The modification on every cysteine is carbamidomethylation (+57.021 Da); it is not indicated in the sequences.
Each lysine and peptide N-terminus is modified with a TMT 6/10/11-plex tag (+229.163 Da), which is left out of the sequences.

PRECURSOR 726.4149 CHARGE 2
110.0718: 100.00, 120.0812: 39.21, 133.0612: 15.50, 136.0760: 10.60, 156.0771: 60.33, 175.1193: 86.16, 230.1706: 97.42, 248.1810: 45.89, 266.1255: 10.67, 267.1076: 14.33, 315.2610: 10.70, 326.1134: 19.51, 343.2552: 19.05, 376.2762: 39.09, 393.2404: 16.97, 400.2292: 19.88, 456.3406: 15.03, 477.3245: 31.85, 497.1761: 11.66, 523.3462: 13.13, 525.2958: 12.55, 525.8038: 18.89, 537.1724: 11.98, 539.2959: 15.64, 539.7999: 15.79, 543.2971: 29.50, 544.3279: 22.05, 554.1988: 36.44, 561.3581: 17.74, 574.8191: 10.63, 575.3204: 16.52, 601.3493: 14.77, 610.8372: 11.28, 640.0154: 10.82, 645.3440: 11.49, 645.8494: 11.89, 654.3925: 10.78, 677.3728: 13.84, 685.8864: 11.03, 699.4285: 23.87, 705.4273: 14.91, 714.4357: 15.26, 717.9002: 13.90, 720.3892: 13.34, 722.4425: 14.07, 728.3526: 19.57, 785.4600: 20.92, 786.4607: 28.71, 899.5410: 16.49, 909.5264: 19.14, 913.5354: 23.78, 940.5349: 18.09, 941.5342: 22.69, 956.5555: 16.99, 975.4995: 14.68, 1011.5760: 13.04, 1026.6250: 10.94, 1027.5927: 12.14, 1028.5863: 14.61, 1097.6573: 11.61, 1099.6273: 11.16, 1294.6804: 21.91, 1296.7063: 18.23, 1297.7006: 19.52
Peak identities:
y_1 156.0771
y_5 539.2959
b_4 601.3493
b_5 714.4357
b_7 913.5354
b_8 1026.6250
b_9 1097.6573
y_2-18 266.1255
y_2-17 267.1076
precursor-17^2 717.9002
imm. H 110.0718
cleaved tag 230.1706
First choice: TAQALAQLAAQH
Certainty: 0.85
PTMs: only the fixed ones
Chemical formula: C60[13C]4H107N18[15N]O19
Error: +3.9 ppm
Specificity: one end was not made by the enzyme
Residues the ladder does not order: T1-A4, A6-Q7, A10-Q11

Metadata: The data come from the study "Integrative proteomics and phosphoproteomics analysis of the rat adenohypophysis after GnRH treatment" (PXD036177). The sample is from Rattus norvegicus. The sample: material: adenohypophysis; multiplexed conditions: negative control and GnRH (gonadorelin) treated. Proteolysis: trypsin. The mass spectrometer used was Q Exactive HF, with HCD as the fragmentation method.